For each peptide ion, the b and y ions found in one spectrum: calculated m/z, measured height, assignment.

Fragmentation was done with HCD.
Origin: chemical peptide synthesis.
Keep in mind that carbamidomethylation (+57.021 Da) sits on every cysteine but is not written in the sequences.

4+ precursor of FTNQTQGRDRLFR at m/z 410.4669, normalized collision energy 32
- (175.1190 : 7) = y1
- (249.1234 : 4) = b2
- (296.1899 : 14) = y4++
- (307.1789 : 1) = y7+++
- (322.1874 : 2) = y2
- (349.8651 : 1) = y8+++
- (353.7034 : 3) = y5++
- (383.5476 : 6) = y9+++
- (426.2338 : 11) = y10+++
- (435.2714 : 4) = y3
- (460.2647 : 2) = y7++
- (464.2481 : 73) = y11+++
- (497.9307 : 100) = y12+++
- (524.2939 : 2) = y8++
- (574.8178 : 5) = y9++
- (591.3726 : 1) = y4
- (638.8471 : 3) = y10++
- (659.3365 : 1) = b11++
- (695.8685 : 1) = y11++

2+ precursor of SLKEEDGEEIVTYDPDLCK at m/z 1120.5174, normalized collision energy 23
- (307.1435 : 8) = y2
- (420.2275 : 15) = y3
- (458.2609 : 6) = b4
- (587.3035 : 8) = b5
- (632.3073 : 100) = y5
- (702.3304 : 45) = b6
- (747.3342 : 22) = y6
- (888.3945 : 9) = b8
- (910.3975 : 10) = y7
- (1011.4452 : 37) = y8
- (1017.4371 : 8) = b9
- (1020.4594 : 11) = y17++
- (1110.5135 : 21) = y9
- (1130.5211 : 16) = b10
- (1223.5977 : 8) = y10
- (1229.5896 : 24) = b11
- (1330.6372 : 2) = b12
- (1352.6403 : 6) = y11
- (1493.7006 : 7) = b13
- (1538.7043 : 12) = y13
- (1608.7275 : 20) = b14

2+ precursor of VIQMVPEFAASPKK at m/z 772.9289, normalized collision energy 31
- (147.1128 : 2) = y1
- (213.1598 : 8) = b2
- (275.2078 : 1) = y2
- (341.2183 : 39) = b3
- (372.2605 : 7) = y3
- (459.2926 : 6) = y4
- (472.2588 : 17) = b4
- (487.7689 : 6) = y9++
- (530.3297 : 3) = y5
- (537.3031 : 1) = y10++
- (571.3272 : 5) = b5
- (601.3668 : 3) = y6
- (666.8527 : 2) = y12++
- (723.3947 : 1) = y13++
- (748.4352 : 5) = y7
- (877.4778 : 2) = y8
- (974.5306 : 100) = y9
- (1073.5990 : 17) = y10
- (1204.6394 : 21) = y11
- (1332.6980 : 7) = y12